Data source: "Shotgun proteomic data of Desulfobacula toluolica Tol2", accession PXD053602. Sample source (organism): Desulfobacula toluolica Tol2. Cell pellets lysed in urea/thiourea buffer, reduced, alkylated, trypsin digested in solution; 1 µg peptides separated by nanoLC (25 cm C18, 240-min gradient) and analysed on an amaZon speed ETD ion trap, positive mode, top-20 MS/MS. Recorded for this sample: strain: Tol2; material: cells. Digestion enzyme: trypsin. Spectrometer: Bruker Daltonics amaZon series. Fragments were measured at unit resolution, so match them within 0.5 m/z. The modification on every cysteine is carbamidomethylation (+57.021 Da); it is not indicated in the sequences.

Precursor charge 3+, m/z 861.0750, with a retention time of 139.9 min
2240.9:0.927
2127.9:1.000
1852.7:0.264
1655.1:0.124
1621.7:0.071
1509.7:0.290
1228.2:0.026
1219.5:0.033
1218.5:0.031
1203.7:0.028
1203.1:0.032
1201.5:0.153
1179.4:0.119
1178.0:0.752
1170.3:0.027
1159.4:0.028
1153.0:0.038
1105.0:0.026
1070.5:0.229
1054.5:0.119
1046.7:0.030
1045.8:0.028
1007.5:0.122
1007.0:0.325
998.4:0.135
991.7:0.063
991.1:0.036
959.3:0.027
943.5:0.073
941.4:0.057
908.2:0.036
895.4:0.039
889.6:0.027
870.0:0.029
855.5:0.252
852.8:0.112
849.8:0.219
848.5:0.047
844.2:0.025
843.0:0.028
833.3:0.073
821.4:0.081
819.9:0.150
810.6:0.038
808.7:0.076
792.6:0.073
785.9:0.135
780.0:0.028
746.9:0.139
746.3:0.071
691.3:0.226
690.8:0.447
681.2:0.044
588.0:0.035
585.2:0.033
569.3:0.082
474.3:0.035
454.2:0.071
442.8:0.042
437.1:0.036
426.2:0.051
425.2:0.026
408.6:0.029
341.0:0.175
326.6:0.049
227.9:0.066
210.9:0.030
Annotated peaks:
mz,ion
210.9,b2-NH3
227.9,b2
341.0,b3
426.2,a4
437.1,b4-NH3
454.2,b4
474.3,y4
569.3,b5
585.2,y10 2+
588.0,y5
690.8,y12 2+
746.3,y13-H2O 2+
819.9,y14 2+
848.5,y7
998.4,y17-NH3 2+ or y17-H2O 2+
1007.0,y17 2+
1054.5,b18 2+
1178.0,y20 2+
1201.5,b10
1509.7,y13
1621.7,y14-NH3
1852.7,y16
2127.9,y18
2240.9,y19
First choice: VQLLDCDVEEPNAHLFLNPVMK
Match probability: 0.99
Monoisotopic mass: 2580.2716 Da | Error: -26.5 ppm | Protein match: CbiA4: predicted cobyrinic acid a,c-diamide synthase (cbiA4, K0NJ29) | Residues: 29-50 | Protein's organism: Desulfobacula toluolica | Order not shown by the fragments: V1-Q2, D7-V8, P11-N12, A13-L15, F16-L17, P19-K22